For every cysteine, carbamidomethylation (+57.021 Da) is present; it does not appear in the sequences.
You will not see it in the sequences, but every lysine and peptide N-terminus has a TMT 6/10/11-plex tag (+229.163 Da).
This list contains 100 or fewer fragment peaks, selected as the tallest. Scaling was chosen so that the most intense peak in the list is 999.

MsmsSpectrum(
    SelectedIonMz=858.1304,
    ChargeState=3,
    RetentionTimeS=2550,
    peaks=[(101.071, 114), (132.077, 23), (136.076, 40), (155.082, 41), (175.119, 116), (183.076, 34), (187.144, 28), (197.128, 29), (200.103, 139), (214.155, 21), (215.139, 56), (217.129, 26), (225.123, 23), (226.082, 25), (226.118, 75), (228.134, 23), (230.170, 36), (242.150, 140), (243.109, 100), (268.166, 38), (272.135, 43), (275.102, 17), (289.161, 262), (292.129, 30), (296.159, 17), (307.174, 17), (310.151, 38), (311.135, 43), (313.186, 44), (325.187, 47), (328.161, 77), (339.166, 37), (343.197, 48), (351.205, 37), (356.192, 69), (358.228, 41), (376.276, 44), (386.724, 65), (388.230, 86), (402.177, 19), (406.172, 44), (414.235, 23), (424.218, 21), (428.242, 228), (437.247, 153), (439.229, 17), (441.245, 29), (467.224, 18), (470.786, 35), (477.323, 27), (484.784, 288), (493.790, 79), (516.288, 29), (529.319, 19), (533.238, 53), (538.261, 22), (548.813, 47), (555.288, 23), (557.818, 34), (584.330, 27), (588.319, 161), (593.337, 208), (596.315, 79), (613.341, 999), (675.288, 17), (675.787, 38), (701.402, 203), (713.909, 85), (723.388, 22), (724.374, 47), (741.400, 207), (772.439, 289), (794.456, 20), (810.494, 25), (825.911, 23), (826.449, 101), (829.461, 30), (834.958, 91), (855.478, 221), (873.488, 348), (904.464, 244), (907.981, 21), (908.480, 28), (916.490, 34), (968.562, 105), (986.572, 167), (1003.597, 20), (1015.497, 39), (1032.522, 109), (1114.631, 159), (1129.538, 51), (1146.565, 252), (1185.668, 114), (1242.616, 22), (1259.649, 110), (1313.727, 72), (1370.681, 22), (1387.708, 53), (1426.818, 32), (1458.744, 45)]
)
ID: QTEIATLQAQLNQYQPQVNR (confidence 0.99)
Molecular formula: C108[13C]4H183N32[15N]O36; Monoisotopic mass: 2571.3608 Da; Precursor mass error: +3.3 ppm; Explained intensity: 72%; Bonds covered: 18 of 19; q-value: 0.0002; From protein: Type IV pilus assembly protein PilM (DQK91_13395, A0A6P1ZGK6); Position in protein: 491-510; Protein's organism: Oceanidesulfovibrio marinus; Measured neutral mass: 2571.369 Da; Order taken from the database: T2-E3
Peak assignments:
imm. Q 101.071
imm. Y 136.076
y1 175.119
internal TL-CO 187.144
internal TL-H2O 197.128
internal QA 200.103
internal LQ-CO 214.155
internal TL 215.139
internal QP 226.118
internal LN 228.134
cleaved tag 230.170
internal LQ 242.150
internal NQ 243.109
y2-NH3 272.135
y2 289.161
internal QY 292.129
y5(2+) 307.174
internal LQA 313.186
internal PQV 325.187
internal QAQ 328.161
internal TLQ 343.197
internal QLN 356.192
b1 358.228
y3 388.230
internal NQY 406.172
internal ATLQ 414.235
internal PQVN 439.229
internal LQAQ 441.245
y4 516.288
b3 588.319
y5-NH3 596.315
y5 613.341
b4 701.402
y6-NH3 724.374
y6 741.400
b5 772.439
b6-H2O 855.478
b6 873.488
y7 904.464
b7-H2O 968.562
b7 986.572
y8-NH3 1015.497
y8 1032.522
b8 1114.631
y9-NH3 1129.538
y9 1146.565
b9 1185.668
y10-NH3 1242.616
y10 1259.649
b10 1313.727
y11-NH3 1370.681
y11 1387.708
b11 1426.818
y12 1458.744

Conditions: The sample analysed here came from Oceanidesulfovibrio marinus. Sample conditions: run type: fraction series; strain: CS1; material: cells. enzyme=trypsin. Measured on Q Exactive Plus (HCD).